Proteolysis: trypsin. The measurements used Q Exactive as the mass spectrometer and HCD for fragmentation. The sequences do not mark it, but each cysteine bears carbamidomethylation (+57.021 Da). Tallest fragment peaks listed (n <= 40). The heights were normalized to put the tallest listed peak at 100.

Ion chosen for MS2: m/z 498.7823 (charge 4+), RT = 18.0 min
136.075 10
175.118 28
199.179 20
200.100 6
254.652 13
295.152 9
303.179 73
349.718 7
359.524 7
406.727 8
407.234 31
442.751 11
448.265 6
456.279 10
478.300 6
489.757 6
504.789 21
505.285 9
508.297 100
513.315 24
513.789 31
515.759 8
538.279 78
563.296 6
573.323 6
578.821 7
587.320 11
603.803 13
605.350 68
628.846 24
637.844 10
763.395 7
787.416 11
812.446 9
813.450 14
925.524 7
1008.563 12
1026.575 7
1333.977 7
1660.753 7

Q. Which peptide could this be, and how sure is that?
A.
1. ILHRYEITFTLPPVHR (firm, 99%)

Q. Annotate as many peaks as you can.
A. y1 = 175.118 | y4 = 508.297 | y4(2+) = 254.652 | y5 = 605.350 | y5(2+) = 303.179 | b6 = 812.446 | b6(2+) = 406.727 | b7 = 925.524 | b8 = 1026.575 | b8(2+) = 513.789 | b9(2+) = 587.320 | b10(2+) = 637.844 | y2-17 = 295.152 | b8-18 = 1008.563 | b8-18(2+) = 504.789 | b10-18(2+) = 628.846 | a2 = 199.179 | imm Y = 136.075

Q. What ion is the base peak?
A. The ion y4 gives the peak at m/z 508.297; it corresponds to the last 4 residues (PVHR), charge 1+.

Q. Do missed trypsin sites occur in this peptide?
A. 1, after R4.